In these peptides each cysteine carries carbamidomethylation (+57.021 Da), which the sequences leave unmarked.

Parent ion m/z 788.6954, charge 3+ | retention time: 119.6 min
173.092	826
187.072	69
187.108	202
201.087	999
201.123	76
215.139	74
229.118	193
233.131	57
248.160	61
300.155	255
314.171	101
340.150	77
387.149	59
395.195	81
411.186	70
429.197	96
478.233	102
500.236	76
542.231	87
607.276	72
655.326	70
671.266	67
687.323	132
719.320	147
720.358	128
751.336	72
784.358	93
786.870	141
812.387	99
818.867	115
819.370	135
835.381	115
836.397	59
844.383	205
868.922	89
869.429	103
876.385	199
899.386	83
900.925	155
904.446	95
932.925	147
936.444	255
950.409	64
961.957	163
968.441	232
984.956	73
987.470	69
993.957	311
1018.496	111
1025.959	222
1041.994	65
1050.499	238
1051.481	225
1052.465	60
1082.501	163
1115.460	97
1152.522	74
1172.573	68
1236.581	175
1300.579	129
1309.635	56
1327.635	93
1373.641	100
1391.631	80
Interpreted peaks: 173.09: a_2 | 187.07: int. DA | 201.09: b_2 | 201.12: int. LD-CO | 229.12: int. LD | 248.16: y_2 | 300.16: int. LDA | 314.17: b_3 | 395.20: y_3 | 411.19: b_4-H2O | 429.20: b_4 | 478.23: y_4-CH4SO | 500.24: b_5 | 542.23: y_4 | 607.28: y_5-CH4SO | 671.27: y_5 | 687.32: y_12-CH4SO++ | 719.32: y_12++ | 720.36: y_6-CH4SO | 784.36: y_6 | 786.87: y_14-CH4SO++ | 818.87: y_14++ | 819.37: y_14++ iso1 | 835.38: y_7-CH4SO | 844.38: y_15-CH4SO++ | 876.39: y_15++ | 899.39: y_7 | 900.93: y_16-CH4SO++ | 932.93: y_16++ | 936.44: y_17-CH4SO++ | 950.41: y_8-CH4SO | 968.44: y_17++ | 993.96: y_18-CH4SO++ | 1025.96: y_18++ | 1050.50: y_19-CH4SO++ | 1082.50: y_19++ | 1115.46: y_9 | 1236.58: y_11-CH4SO | 1300.58: y_11 | 1373.64: y_12-CH4SO
Potential peptides:
1. AELDALDAQHGKTDDIEM(ox)M(ox)TK [99%]
PTMs: oxidation on M18 and oxidation on M19
Chemical formula: C96H158N26O39S2
Matched intensity: 76%
Backbone bonds with an ion: 15 of 20
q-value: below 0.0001
Protein match: Amino acid transporter (slc1a2b, A0A8N7UZX7)
Residues: 485-505
Taxon: Danio rerio

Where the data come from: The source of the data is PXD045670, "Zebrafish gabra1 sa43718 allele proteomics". Taxon: Danio rerio. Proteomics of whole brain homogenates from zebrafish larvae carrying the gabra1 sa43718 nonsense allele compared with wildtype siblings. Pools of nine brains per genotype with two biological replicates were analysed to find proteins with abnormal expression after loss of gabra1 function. Conditions of this sample: material: whole brain homogenate. Enzyme used for proteolysis: trypsin. The mass spectrometer used for acquisition was Q Exactive.